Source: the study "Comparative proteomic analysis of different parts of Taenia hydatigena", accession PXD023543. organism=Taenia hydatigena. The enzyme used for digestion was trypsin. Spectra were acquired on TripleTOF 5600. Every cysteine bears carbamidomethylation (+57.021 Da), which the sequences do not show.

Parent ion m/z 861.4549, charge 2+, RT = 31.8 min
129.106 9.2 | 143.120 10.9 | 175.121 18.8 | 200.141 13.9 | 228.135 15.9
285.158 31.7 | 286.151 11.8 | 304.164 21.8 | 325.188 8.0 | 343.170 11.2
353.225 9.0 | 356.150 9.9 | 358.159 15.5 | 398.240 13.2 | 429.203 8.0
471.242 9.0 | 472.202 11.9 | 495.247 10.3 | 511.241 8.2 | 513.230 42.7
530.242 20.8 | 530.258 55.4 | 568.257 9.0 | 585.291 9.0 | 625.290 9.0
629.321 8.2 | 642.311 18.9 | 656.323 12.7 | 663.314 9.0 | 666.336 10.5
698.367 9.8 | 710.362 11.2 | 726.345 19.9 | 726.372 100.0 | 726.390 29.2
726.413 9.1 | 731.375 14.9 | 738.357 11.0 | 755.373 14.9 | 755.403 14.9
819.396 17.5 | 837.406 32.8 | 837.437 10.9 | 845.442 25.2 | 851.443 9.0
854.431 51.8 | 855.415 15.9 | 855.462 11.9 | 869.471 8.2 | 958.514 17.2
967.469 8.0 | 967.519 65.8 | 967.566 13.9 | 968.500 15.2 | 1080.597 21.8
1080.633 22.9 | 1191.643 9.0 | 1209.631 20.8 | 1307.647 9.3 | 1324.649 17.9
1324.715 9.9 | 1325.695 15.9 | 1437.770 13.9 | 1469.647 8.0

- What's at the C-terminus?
  Arginine, symbol R.

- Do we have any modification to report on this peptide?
  Negative.

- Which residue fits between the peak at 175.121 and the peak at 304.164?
  The residue mass of glutamate (E) is 129.043, which matches the gap of 129.043.

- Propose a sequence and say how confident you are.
  AVNLDELIQPVPEER
Chance of being right: 0.99
Not ruled out: none in contention

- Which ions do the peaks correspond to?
  143.12 a2; 175.12 y1; 200.14 NL-CO internal; 228.14 NL internal; 285.16 b3; 286.15 y2-H2O; 304.16 y2; 325.19 QPV internal; 358.16 LDE internal; 398.24 b4; 471.24 LDEL internal; 472.20 NLDE internal; 495.25 b5-H2O; 513.23 y4-NH3; 530.26 y4; 625.29 b6-NH3; 629.32 y5; 642.31 b6; 726.37 y6; 738.36 b7-NH3; 755.40 b7; 837.41 y7-NH3; 851.44 b8-NH3; 854.43 y7; 967.52 y8; 1080.60 y9; 1191.64 y10-H2O; 1209.63 y10; 1307.65 y11-NH3; 1324.65 y11; 1437.77 y12

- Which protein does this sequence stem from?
  Filamin-A (TcWFU_001143, A0ABR4QJZ7, Taenia crassiceps), residues 1624 to 1638.